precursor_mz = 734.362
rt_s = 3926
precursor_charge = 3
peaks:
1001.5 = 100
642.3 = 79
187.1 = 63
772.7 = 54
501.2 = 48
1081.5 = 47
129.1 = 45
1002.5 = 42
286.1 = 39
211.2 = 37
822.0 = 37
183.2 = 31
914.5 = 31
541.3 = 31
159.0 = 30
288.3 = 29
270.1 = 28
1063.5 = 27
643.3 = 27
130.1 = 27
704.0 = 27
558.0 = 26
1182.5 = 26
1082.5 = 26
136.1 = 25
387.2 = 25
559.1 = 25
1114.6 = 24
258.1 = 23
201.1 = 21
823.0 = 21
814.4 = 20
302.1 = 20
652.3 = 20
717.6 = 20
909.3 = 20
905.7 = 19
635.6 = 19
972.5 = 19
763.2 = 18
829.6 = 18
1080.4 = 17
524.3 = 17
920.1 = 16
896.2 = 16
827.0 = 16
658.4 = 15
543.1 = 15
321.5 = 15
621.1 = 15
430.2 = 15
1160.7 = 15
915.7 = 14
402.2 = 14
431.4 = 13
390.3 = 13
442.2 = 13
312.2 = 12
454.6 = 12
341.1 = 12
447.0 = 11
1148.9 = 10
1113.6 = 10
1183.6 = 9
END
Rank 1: AGEDGEVSGEGVLPFDPKELR (0.99)
Mods: none; Chemical formula: C95H149N25O35; Calculated mass: 2200.0648 Da; Bond coverage: 9 of 20; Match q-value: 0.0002; From protein: Activating signal cointegrator 1 complex subunit 3 (Ascc3, E9PZJ8); Position in protein: 354-374; Precursor neutral mass: 2200.064 Da; Order not shown by the fragments: A1-G2, D4-G5, S8-V12, P14-D16, P17-E19, L20-R21
Labelled peaks:
* 129.1 = b2
* 258.1 = b3
* 270.1 = y2-H2O
* 288.3 = y2
* 430.2 = b5
* 501.2 = y8²⁺
* 558.0 = y9²⁺
* 642.3 = y5
* 643.3 = y5 M+1
* 658.4 = b7
* 772.7 = y14²⁺
* 822.0 = y15²⁺
* 972.5 = y18²⁺
* 1001.5 = y8
* 1002.5 = y8 M+1
* 1114.6 = y9
* 1182.5 = b13-H2O
* 1183.6 = b13-H2O M+1

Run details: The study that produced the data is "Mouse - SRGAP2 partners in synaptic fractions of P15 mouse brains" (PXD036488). The material is from Mus musculus. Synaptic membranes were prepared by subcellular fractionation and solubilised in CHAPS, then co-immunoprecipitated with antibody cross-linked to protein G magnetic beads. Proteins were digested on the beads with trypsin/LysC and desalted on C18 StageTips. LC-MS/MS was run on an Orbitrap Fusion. Sample details: strain: Swiss; material: brain synaptic membrane fraction; time: postnatal day 15; extract: co-immunoprecipitation, on-bead tryptic digest. The digest was prepared with trypsin. Fragmentation was carried out by HCD, with Orbitrap Fusion as the instrument. Fragment masses are of low resolution, good to about 0.5 m/z.